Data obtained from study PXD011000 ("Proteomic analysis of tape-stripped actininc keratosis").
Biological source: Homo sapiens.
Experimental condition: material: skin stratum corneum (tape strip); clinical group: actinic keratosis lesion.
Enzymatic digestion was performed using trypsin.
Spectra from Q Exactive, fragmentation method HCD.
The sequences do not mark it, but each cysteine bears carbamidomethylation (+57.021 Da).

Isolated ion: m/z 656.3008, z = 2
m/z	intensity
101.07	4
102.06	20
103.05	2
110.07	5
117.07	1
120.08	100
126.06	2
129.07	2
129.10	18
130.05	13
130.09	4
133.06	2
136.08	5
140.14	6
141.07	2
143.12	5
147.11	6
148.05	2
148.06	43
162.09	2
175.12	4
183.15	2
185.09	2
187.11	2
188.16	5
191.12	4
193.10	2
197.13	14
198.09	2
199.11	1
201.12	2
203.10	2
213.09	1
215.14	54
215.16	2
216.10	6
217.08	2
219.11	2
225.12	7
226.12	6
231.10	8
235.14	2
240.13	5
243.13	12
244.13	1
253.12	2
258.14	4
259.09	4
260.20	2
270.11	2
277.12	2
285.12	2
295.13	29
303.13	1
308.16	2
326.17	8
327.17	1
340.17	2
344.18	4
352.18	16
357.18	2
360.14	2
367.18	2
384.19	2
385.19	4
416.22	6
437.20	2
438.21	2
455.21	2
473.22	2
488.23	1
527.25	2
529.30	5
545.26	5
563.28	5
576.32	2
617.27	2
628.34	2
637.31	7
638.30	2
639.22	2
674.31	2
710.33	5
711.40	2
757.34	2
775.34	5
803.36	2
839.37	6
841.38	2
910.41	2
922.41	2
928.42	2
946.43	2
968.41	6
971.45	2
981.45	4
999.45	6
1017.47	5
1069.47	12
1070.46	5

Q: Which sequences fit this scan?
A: ELTEEKESAFE
Confidence: 99%

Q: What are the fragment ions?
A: a1 at 102.06, F immonium at 120.08, y1-H2O at 130.05, y1 at 148.06, internal AF-CO at 191.12, internal TE-CO at 203.10, internal TE-H2O at 213.09, a2 at 215.14, internal ES at 217.08, internal AF at 219.11, b2-H2O at 225.12, internal TE at 231.10, internal EK-H2O at 240.13, b2 at 243.13, internal EK at 258.14, internal EE at 259.09, y2-H2O at 277.12, y2 at 295.13, b3-H2O at 326.17, b3 at 344.18, b6-NH3++ at 357.18, internal TEE at 360.14, b4-H2O at 455.21, b4 at 473.22, internal TEEK at 488.23, y6 at 710.33, y7 at 839.37, b7-H2O at 841.38, b8-H2O at 928.42, b8 at 946.43, y8 at 968.41, b9-H2O at 999.45, b9 at 1017.47, y9 at 1069.47

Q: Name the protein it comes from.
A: Malate dehydrogenase, cytoplasmic (MDH1, P40925), residues 319 to 329.